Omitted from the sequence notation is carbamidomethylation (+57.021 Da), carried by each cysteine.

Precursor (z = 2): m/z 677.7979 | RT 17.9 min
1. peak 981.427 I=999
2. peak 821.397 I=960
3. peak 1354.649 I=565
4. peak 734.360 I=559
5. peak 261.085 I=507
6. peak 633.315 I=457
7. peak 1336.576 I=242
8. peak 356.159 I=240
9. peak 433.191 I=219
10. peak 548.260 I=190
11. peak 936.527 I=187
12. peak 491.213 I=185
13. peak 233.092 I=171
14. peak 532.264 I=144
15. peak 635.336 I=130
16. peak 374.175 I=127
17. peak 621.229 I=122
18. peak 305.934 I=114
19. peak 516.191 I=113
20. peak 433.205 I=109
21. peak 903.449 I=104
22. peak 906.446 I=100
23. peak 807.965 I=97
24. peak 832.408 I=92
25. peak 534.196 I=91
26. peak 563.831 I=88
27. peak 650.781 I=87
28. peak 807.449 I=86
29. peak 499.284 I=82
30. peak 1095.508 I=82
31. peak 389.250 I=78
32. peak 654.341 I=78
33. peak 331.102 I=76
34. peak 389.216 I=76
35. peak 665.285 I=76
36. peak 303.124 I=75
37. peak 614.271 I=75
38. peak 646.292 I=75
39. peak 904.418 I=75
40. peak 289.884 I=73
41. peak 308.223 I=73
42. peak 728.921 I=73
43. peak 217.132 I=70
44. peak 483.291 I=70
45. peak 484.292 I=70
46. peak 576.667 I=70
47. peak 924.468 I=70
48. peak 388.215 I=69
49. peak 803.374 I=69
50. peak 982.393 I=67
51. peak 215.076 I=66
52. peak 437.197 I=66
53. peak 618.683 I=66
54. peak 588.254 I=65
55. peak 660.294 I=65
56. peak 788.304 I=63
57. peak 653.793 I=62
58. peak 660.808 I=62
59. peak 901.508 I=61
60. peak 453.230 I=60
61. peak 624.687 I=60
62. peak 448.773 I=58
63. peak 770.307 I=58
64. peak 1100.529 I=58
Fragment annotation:
981.427	y(8)
821.397	y(7)
734.360	y(6)
261.085	b(2)
633.315	y(5)
356.159	b(3)-H2O
491.213	y(8)++
233.092	a(2)
532.264	y(4)
374.175	b(3)
621.229	b(5)
516.191	b(4)-H2O
433.205	y(3)
534.196	b(4)
803.374	y(7)-H2O
First choice: EMICSTTVEER - 0.99
Bond coverage: 7 of 10 | Measured neutral mass: 1353.581 Da | Order not fixed by the main ion series: E1-M2, E9-R11

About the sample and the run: The digesting enzyme was trypsin.